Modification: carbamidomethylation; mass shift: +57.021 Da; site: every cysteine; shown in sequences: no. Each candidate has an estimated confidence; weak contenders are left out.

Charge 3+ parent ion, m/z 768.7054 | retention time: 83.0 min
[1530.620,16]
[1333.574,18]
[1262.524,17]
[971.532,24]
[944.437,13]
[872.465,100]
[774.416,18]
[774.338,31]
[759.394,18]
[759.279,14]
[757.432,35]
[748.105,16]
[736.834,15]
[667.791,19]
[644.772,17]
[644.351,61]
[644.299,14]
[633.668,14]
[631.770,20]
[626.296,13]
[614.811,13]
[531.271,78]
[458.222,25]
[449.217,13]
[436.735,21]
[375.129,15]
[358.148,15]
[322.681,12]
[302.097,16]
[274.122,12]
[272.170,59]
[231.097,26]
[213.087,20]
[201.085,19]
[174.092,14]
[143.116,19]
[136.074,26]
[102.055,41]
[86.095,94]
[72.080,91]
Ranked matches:
#1 ETYIHGPYADDAVDILCVPR 90%
Modified residues: only the fixed ones
Elemental formula: C102H154N26O33S
Error: +2.2 ppm
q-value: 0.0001
Neutral mass: 2303.094 Da
Order not fixed by the main ion series: E1-T2, Y3-H5, G6-D11, C17-V18, P19-R20
Ions assigned: 872.465 -> y7, 86.095 -> immonium L/I, 72.080 -> immonium V, 531.271 -> y4, 644.351 -> y5, 272.170 -> y2, 102.055 -> a1, 757.432 -> y6, 774.338 -> b14++, 231.097 -> b2, 136.074 -> immonium Y, 971.532 -> y8, 436.735 -> y7++, 631.770 -> b11++, 213.087 -> b2-H2O, 1333.574 -> b12, 1262.524 -> b11, 302.097 -> internal-ADD, 644.299 -> b5, 626.296 -> b5-H2O, 274.122 -> internal-LC, 322.681 -> y5++

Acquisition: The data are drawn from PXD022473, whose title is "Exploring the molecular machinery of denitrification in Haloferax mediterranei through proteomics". The sample analysed here came from Haloferax mediterranei ATCC 33500. Sample details: strain: R-4 (ATCC 33500); material: membrane fraction (detergent micelles); genotype: wild type; treatment: anaerobic with 50 mM nitrate (denitrifying); time: 6 days anaerobic incubation; medium: 20% salt water with 0.5% yeast extract; extract: Triton X-100 solubilised membrane proteins; method: reversed-phase peptide LC, positive ESI QTOF, Auto MS/MS. Digestion protease: trypsin. Fragmentation = CID.